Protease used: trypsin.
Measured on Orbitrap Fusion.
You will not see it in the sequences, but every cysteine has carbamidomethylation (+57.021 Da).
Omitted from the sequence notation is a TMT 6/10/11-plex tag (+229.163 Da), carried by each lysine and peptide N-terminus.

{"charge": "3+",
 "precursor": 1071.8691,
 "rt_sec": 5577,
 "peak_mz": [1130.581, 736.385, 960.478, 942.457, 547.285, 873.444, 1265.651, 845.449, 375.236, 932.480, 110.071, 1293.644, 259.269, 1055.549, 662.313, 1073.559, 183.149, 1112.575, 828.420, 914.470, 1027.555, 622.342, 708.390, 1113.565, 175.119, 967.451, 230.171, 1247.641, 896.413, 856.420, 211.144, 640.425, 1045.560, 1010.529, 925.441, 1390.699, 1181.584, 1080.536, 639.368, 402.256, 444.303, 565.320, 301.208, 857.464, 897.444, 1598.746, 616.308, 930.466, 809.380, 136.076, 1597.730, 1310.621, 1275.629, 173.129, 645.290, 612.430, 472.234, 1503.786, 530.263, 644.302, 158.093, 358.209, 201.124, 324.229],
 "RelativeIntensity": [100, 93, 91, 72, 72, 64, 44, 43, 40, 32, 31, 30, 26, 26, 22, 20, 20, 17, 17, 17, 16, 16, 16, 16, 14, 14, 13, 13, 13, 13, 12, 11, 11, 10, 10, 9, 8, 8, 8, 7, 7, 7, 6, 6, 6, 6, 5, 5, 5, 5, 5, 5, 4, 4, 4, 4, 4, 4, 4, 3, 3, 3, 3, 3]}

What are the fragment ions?
ion	m/z
y1	175.119
y3	375.236
y5	547.285
y6	662.313
y7	809.380
y8	896.413
y9	967.451
y10	1080.536
y11	1181.584
y12	1310.621
y15	1597.730
b1	301.208
b2	402.256
b3	565.320
b4	622.342
b5	736.385
b6	873.444
b7	960.478
b8	1073.559
b9	1130.581
b10	1293.644
b11	1390.699
b12	1503.786
y1-NH3	158.093
y3-NH3	358.209
y5-NH3	530.263
y6-H2O	644.302
y6-NH3	645.290
b6-NH3	856.420
b7-H2O	942.457
b7-NH3(2+)	472.234
b8-H2O	1055.549
b9-H2O	1112.575
b9-NH3	1113.565
b10-H2O	1275.629
a5	708.390
a6	845.449
a7	932.480
a8	1045.560
a10	1265.651
SL-CO internal	173.129
PI-CO internal	183.149
SL internal	201.124
PI internal	211.144
PIL internal	324.229
immonium H	110.071
immonium Y	136.076
cleaved tag	230.171
y15+i	1598.746

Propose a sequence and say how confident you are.
* ATYGNHSLGYPILGTEETLASFN[+0.9840]GDSLR 0.99

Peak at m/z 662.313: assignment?
Peak m/z 662.313 -> y6: the last 6 residues (NGDSLR), charge 1+.

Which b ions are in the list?
b1, b2, b3, b4, b5, b6, b7, b8, b9, b10, b11 and b12.